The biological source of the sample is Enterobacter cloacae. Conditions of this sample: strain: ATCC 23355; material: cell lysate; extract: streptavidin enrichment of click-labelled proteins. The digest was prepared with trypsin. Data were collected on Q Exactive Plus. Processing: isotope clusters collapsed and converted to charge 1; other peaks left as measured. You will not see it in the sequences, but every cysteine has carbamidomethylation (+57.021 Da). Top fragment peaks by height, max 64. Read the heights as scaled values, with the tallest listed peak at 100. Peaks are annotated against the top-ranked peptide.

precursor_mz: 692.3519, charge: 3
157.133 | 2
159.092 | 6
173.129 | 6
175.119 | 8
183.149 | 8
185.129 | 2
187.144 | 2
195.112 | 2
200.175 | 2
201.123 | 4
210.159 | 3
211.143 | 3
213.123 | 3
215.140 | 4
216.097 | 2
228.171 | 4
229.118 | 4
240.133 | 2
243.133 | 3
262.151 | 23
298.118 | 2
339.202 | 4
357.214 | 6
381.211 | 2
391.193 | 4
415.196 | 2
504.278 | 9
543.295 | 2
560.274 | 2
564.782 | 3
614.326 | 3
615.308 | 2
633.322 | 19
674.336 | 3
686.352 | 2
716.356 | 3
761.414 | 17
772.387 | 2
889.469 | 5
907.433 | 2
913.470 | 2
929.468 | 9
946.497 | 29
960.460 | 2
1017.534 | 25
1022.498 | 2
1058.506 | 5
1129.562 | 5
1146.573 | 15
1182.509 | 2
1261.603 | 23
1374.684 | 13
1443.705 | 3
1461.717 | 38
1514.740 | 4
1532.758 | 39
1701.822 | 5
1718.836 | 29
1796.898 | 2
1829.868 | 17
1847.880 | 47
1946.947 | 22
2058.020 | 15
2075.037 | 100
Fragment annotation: Imm-W at 159.092, SL-CO internal at 173.129, y1 at 175.119, a2 at 200.175, SL internal at 201.123, b2-H2O at 210.159, b2-NH3 at 211.143, EL-CO internal at 215.140, b2 at 228.171, VE internal at 229.118, EL internal at 243.133, y2 at 262.151, b3-H2O at 339.202, b3 at 357.214, y6(2+) at 381.211, y3 at 391.193, VEW internal at 415.196, y4 at 504.278, b4 at 543.295, y10-H2O(2+) at 564.782, b5 at 614.326, y5-H2O at 615.308, y5 at 633.322, prec-H2O(3+) at 686.352, y6 at 761.414, y7 at 889.469, b8 at 929.468, y8 at 946.497, y9 at 1017.534, b9 at 1058.506, b10 at 1129.562, y10 at 1146.573, y11 at 1261.603, y12 at 1374.684, y13-H2O at 1443.705, y13 at 1461.717, y14-H2O at 1514.740, y14 at 1532.758, y15-NH3 at 1701.822, y15 at 1718.836, y16-H2O at 1829.868, y16 at 1847.880, y17 at 1946.947, prec at 2075.037
Best candidate: KVEWASLDEAGQKELESR 99%
Mods: none
Precursor mass error: +0.4 ppm
Share of listed intensity explained: 90%
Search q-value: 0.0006
Residues whose order the peaks leave open: none